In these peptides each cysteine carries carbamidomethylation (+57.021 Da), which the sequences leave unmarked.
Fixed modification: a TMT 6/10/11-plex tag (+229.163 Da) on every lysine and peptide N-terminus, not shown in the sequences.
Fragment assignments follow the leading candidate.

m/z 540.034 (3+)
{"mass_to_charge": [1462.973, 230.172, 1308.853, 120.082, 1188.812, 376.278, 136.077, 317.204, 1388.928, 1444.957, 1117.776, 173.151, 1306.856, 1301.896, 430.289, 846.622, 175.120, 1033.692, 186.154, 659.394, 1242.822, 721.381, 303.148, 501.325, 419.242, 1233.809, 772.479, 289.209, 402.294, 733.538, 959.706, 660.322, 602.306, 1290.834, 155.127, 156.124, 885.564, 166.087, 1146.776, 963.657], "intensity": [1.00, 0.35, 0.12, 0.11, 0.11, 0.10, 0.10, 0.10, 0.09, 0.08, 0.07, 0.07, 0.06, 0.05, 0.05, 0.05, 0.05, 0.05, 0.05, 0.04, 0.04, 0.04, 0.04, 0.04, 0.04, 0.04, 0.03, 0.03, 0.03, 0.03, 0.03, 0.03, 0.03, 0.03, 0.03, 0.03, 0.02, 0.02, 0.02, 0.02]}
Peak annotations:
ion	m/z
y(1)	376.28
y(2)	733.54
y(3)	846.62
y(4)	959.71
y(6)	1117.78
y(7)	1188.81
y(8)	1301.90
b(1)	317.20
b(2)	430.29
b(3)	501.33
b(5)	659.39
b(6)	772.48
b(7)	885.56
b(8)	1242.82
a(1)	289.21
a(2)	402.29
intact tag	230.17
Assignment: SIAGTLLKK
Chance of being right: 0.99
PTMs: only the fixed ones
Elemental formula: C66[13C]12H139N14[15N]3O18
Theoretical neutral mass: 1617.0798 Da
Intensity explained: 36%
Bond coverage: 7 of 8
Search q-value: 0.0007
Taxon: Cupriavidus necator
Peptide ends: one end was not made by the enzyme

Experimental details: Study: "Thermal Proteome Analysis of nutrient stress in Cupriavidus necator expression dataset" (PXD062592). The sample is from Cupriavidus necator H16. Conditions of this sample: strain: H16; material: cells. For digestion, trypsin was used. Spectrometer: Q Exactive. Processing: isotope clusters collapsed and converted to charge 1; other peaks left as measured.